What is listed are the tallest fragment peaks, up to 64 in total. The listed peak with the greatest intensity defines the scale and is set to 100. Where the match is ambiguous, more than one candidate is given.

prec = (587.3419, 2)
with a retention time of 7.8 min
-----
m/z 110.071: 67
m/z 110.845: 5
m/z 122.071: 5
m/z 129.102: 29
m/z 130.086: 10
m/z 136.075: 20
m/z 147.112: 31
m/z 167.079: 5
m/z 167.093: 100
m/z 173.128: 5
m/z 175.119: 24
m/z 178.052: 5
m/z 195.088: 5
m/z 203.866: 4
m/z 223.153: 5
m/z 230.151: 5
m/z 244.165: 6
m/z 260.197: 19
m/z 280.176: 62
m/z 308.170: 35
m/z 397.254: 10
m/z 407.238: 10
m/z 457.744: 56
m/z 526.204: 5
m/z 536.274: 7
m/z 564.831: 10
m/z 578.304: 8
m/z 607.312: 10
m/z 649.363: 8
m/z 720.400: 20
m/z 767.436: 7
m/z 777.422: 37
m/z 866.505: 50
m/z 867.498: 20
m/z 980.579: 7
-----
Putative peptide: H(cam)IVEIQHIK
Conf.: weak, 60%
Other candidates: (cam)-HIVEIQHIK - very weak, 30%
These differ only in where the modification sits.
Source protein: Major vault protein beta (mvpB, P54659)
Ions assigned (best match): [(147.112, "y1"), (260.197, "y2"), (397.254, "y3"), (767.436, "y6"), (866.505, "y7"), (308.170, "b2"), (407.238, "b3"), (649.363, "b5"), (777.422, "b6"), (457.744, "b7^2+"), (129.102, "y1-H2O"), (130.086, "y1-NH3"), (167.093, "a1"), (280.176, "a2"), (110.071, "imm. H")]

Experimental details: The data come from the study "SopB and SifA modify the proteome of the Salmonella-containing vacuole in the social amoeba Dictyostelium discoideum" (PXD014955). Species listed for the study: Dictyostelium discoideum and Salmonella enterica subsp. enterica serovar Typhimurium str. 14028S. The study asks how the Salmonella Typhimurium effectors SopB and SifA remodel the Salmonella-containing vacuole in the amoeba Dictyostelium discoideum. Fractions enriched in the vacuoles were isolated from amoebae infected with wild-type, sopB or sifA bacteria and analysed by gel-fractionated shotgun proteomics. Sample conditions: fraction: gel slice 3. Protease for the digest: trypsin. Acquired on Q Exactive with HCD.